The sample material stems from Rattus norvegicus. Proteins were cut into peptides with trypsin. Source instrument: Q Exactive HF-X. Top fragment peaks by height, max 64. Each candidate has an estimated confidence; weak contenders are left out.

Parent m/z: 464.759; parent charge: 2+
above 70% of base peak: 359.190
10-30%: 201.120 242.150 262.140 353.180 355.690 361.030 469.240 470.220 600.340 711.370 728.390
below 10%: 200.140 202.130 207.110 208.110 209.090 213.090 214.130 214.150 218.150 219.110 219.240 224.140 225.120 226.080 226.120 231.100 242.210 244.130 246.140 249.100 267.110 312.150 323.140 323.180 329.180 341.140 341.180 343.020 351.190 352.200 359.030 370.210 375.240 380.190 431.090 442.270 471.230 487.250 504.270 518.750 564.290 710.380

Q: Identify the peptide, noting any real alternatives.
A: SLQLQPDK
Confidence: 99%

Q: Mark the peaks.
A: y2 (262.140), y3 (359.190), y4 (487.250), y4(2+) (244.130), y5 (600.340), y6 (728.390), b2 (201.120), b3 (329.180), b4 (442.270), y3-18 (341.180), y4-18 (469.240), y4-17 (470.220), y6-18 (710.380), y6-17 (711.370), y6-18(2+) (355.690), b3-17 (312.150), int. QP (226.120), int. LQ (242.150), int. QLQ (370.210)

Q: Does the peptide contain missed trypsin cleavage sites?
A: Missed cleavages: none.

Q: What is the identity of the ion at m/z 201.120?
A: That's b2 at m/z 201.120, in other words the first 2 residues (SL), charge 1+.

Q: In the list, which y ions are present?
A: y2, y3, y4, y5 and y6.